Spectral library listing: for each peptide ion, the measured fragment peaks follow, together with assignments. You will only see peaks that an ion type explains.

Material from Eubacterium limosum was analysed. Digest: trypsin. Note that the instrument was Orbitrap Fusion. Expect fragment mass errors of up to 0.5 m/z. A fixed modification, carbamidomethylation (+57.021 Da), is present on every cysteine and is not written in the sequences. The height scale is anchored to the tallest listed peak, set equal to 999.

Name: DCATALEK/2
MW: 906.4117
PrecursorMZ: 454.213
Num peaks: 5
347.31 320 b3
396.84 182 y7(2+)
448.43 648 b4
561.38 336 y5
632.38 999 y6 or b6
ID confidence: 98%

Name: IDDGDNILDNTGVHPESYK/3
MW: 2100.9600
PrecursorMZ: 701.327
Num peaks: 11
566.43 110 y10(2+)
613.31 81 b12-H2O(2+) or b6-NH3
623.71 208 y11(2+)
680.59 732 y12(2+)
737.15 155 y13(2+)
743.33 85 b7
794.16 239 y14(2+)
851.73 78 y15(2+)
880.18 216 y16(2+)
937.71 999 y17(2+)
995.19 443 y18(2+)
ID confidence: 99%

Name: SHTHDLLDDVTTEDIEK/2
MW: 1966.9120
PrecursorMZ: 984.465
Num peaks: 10
804.46 524 b7
822.35 526 y14(2+)
835.64 714 y7
847.20 627 b15(2+)
919.48 898 b8
934.55 509 y8
975.86 999 precursor-H2O(2+)
1049.52 584 y9
1277.77 893 y11
1505.95 552 y13
ID confidence: 99%